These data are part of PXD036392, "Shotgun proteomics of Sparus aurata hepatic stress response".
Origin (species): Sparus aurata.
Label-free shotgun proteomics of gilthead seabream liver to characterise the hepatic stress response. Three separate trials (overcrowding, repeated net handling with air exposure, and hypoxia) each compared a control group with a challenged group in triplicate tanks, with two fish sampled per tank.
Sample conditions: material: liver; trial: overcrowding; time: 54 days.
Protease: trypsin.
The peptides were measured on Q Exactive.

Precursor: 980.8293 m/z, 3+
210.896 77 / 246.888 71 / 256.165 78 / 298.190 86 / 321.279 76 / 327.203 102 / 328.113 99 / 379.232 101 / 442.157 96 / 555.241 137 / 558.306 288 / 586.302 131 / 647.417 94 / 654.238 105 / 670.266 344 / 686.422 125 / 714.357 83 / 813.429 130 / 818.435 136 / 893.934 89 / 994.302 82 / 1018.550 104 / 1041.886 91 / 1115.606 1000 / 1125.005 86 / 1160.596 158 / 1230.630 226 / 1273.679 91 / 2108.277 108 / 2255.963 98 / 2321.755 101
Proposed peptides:
1) AALAAGMQVVMIPDDNLDPSLTQEATLR (probable)
Modifications: none; Precursor error: -2.4 ppm; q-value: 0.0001; Protein's organism: Sparus aurata; Order not fixed by the main ion series: A1-L3, A5-M7, V10-L17, S20-L21, T22-R28
Peak identities:
  256.17 b3
  327.20 b4
  328.11 PDD internal
  442.16 PDDN internal
  555.24 PDDNL internal
  558.31 y10++
  586.30 b7
  670.27 PDDNLD internal
  714.36 b8
  813.43 b9
  818.44 y7
  1018.55 y9
  1115.61 y10
  1230.63 y11